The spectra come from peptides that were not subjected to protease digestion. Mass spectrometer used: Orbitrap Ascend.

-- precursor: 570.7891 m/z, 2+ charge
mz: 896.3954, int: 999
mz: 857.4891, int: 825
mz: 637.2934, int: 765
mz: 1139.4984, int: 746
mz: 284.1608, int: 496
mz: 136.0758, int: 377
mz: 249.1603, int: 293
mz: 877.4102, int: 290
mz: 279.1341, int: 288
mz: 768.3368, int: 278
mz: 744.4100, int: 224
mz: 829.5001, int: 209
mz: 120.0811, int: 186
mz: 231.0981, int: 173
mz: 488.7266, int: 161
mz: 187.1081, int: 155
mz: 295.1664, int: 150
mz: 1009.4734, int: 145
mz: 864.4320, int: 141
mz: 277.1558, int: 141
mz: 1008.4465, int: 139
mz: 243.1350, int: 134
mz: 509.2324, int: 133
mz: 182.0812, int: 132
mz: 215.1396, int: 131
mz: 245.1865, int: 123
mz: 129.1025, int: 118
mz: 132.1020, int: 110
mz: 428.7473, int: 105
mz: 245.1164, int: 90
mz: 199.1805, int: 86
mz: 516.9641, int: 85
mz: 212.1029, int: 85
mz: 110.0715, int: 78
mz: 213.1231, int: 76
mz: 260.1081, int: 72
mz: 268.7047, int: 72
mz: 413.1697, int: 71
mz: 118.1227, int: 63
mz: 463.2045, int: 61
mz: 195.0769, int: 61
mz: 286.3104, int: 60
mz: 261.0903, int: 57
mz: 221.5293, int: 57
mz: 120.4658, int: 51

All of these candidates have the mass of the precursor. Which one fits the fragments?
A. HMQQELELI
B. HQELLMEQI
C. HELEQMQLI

Option: C; peptide: HELEQMQLI.

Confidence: firm, 99%
Ion assignments:
110.07 imm(H)
132.10 y1
245.19 y2
509.23 b4
637.29 b5
768.34 b6
896.40 b7
1009.47 b8